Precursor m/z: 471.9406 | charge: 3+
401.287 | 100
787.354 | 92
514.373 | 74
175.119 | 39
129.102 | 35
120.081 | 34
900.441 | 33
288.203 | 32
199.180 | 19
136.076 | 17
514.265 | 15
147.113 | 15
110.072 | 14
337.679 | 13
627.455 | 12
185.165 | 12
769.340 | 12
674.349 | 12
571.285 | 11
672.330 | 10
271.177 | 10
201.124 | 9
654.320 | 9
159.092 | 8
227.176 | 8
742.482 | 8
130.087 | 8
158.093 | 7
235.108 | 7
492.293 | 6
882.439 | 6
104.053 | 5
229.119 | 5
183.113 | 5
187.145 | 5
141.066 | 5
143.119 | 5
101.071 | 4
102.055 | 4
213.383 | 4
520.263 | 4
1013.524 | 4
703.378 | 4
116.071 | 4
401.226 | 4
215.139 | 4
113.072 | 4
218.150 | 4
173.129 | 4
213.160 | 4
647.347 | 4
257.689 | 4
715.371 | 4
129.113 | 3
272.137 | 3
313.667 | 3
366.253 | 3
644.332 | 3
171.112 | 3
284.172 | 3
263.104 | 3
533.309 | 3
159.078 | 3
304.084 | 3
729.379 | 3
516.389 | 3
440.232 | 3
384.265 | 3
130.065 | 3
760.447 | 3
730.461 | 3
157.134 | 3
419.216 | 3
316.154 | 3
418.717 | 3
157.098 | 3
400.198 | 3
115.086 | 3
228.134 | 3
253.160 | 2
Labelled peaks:
175.119  y1 +R
288.203  y2 +L
401.287  y3 +I
514.373  y4 +I
257.689  y4++
627.455  y5 +L
742.482  y6 +D
272.137  b2 +DR
514.265  b4 +IE
571.285  b5 +G
672.330  b6 +T
787.354  b7 +D
900.441  b8 +L
1013.524  b9 +I
158.093  y1-NH3
271.177  y2-NH3
654.320  b6-H2O
769.340  b7-H2O
882.439  b8-H2O
644.332  a6
141.066  internal-GT-H2O
159.078  internal-GT
199.180  internal-LI-CO
201.124  internal-DL-CO
227.176  internal-LI
229.119  internal-DL
102.055  immonium E
129.113  immonium R
First choice: DRIEGTDLIILR
How sure: 99%
Other possibilities: none in contention
Chemical formula: C61H108N18O20 | Theoretical neutral mass: 1412.7987 Da | Mass error: +0.9 ppm | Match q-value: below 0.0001 | Measured neutral mass: 1412.800 Da | Order not shown by the fragments: D1-R2, I3-E4

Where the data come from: Sample organism: Maribacter sp. MAR_2009_72. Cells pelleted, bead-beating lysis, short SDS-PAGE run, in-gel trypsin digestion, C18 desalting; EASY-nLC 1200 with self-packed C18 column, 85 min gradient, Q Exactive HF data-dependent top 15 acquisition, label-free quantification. Conditions of this sample: strain: MAR_2009_72 (DSM 29384); material: cells; medium: HaHa_100V with 0.3 g/L casamino acids; treatment: galactose; dose: 2 g/L; time: harvest at OD600 0.25. Protein cleavage by trypsin. Fragmentation: HCD; instrument: Q Exactive HF.